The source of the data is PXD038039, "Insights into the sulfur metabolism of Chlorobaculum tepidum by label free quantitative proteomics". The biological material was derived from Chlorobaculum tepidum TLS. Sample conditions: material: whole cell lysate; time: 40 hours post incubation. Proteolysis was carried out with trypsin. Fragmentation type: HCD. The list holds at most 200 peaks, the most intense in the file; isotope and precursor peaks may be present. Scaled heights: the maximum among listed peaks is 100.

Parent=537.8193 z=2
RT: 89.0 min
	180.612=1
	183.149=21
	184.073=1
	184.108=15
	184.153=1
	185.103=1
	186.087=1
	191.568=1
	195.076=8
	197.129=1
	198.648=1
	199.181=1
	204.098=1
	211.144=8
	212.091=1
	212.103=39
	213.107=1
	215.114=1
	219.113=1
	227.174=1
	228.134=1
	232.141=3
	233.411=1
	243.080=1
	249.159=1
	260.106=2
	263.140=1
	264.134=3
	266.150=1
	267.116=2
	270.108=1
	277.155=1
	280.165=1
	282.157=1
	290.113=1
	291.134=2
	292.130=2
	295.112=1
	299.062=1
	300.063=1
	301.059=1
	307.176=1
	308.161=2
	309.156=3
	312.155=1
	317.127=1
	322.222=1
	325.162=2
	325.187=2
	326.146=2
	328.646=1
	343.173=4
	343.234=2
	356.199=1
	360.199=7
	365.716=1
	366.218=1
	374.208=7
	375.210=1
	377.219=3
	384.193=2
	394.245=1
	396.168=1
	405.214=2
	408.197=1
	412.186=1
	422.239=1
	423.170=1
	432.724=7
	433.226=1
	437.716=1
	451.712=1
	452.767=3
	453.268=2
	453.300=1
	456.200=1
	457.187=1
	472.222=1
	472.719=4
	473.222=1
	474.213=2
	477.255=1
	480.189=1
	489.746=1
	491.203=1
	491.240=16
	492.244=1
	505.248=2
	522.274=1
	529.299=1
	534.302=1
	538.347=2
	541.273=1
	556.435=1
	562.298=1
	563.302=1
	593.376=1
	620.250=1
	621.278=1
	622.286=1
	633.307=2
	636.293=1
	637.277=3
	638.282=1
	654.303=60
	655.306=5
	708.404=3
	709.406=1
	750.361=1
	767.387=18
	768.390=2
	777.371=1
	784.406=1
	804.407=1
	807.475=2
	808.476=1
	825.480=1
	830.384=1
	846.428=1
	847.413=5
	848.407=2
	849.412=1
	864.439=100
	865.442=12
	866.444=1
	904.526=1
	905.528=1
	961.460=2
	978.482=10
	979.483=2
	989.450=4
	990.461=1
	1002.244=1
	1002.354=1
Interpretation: GIPVDIHPVK 0.90
Modified residues: none; Calculated monoisotopic mass: 1073.6233 Da; Mass error: +0.7 ppm; Share of listed intensity explained: 4%; Bonds covered: 5 of 9; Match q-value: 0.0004; From protein: DNA gyrase subunit B (gyrB, Q8KAA3); Location: 87-96; Observed mass: 1073.624 Da; Order taken from the database: G1-I2, I6-H7, P8-K10
Marked peaks: {"343.23": "y3", "452.77": "y8^2+", "453.27": "y8^2+ 13C", "593.38": "y5", "708.40": "y6", "709.41": "y6 13C", "807.48": "y7", "808.48": "y7 13C", "904.53": "y8", "905.53": "y8 13C"}